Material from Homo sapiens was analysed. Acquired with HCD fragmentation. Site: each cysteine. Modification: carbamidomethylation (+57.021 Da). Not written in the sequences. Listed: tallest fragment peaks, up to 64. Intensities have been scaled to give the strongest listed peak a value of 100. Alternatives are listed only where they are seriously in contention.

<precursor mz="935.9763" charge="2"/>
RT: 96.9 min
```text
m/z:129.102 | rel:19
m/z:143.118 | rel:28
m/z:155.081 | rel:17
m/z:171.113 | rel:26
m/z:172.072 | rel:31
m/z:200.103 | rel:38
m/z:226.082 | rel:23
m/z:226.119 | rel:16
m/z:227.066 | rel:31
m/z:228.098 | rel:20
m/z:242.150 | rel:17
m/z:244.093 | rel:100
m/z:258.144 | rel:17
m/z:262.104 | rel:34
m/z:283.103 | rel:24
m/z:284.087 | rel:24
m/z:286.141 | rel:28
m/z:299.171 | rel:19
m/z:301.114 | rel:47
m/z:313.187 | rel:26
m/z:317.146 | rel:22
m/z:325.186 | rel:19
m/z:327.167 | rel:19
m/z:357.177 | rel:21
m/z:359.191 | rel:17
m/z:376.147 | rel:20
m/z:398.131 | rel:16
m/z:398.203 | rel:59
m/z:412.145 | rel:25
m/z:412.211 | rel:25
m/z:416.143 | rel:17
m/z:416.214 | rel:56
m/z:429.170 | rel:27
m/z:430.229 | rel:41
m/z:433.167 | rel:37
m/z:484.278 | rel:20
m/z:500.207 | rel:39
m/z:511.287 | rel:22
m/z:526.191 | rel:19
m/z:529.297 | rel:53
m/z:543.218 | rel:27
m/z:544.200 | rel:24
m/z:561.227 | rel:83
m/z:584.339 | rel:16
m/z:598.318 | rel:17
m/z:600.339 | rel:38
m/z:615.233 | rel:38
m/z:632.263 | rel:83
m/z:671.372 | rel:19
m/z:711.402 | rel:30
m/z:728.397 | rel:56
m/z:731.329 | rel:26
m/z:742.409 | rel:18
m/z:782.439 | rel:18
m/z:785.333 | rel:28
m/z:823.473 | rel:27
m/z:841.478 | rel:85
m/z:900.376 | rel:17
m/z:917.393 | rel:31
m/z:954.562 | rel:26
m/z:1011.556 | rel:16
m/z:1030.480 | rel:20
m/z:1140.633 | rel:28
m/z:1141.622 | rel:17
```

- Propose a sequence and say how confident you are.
  AVSSAIAQLLGEVAQGNEN
P(correct): 99%

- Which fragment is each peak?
  a2 = 143.118, b2 = 171.113, int(GN) = 172.072, int(AQ) = 200.103, int(QL) = 242.150, y2-18 = 244.093, b3 = 258.144, y2 = 262.104, int(GNE-18) = 283.103, int(GEV) = 286.141, int(VAQ) = 299.171, int(GNE) = 301.114, int(IAQ) = 313.187, b4-18 = 327.167, int(GEVA) = 357.177, int(SSAI) = 359.191, y3 = 376.147, b5-18 = 398.203, y4-17 = 416.143, b5 = 416.214, int(QGNE) = 429.170, y4 = 433.167, b6-18 = 511.287, b6 = 529.297, y5-18 = 543.218, y5-17 = 544.200, y5 = 561.227, b7 = 600.339, y6-17 = 615.233, y6 = 632.263, b8 = 728.397, y7 = 731.329, b9-18 = 823.473, b9 = 841.478, y9-17 = 900.376, y9 = 917.393, b10 = 954.562, y10 = 1030.480, b12 = 1140.633